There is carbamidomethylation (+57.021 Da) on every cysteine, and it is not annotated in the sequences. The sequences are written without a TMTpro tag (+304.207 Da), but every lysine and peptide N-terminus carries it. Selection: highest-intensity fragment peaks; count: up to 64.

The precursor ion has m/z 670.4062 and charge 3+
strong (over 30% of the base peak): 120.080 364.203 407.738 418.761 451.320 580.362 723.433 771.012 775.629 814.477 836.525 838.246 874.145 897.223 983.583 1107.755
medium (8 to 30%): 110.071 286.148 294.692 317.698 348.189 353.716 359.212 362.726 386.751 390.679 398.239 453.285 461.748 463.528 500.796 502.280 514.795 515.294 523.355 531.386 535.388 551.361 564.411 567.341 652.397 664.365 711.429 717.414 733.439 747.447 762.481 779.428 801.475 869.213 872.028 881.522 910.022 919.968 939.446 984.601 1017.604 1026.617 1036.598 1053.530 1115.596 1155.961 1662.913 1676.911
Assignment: FVTAIFVLPHEK
Match confidence: 99%
Molecular formula: C85[13C]14H155N17[15N]4O22
Monoisotopic mass: 2008.2007 Da
Precursor error: -1.9 ppm
Backbone bonds with an ion: 9 of 11
Source protein: Nischarin (NISCH, Q9Y2I1)
Residues: 980-991
Organism: Homo sapiens
Observed mass: 2008.197 Da
Peak annotations: 110.071 = imm(H); 120.080 = imm(F); 359.212 = y3^2+; 407.738 = y4^2+; 451.320 = y1; 523.355 = a2; 551.361 = b2; 580.362 = y2; 652.397 = b3; 717.414 = y3; 723.433 = b4; 814.477 = y4; 836.525 = b5; 983.583 = b6; 1026.617 = y6

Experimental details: Sample source (organism): Homo sapiens. Enzyme: trypsin. The spectra come from Orbitrap Astral, and fragmentation was by HCD.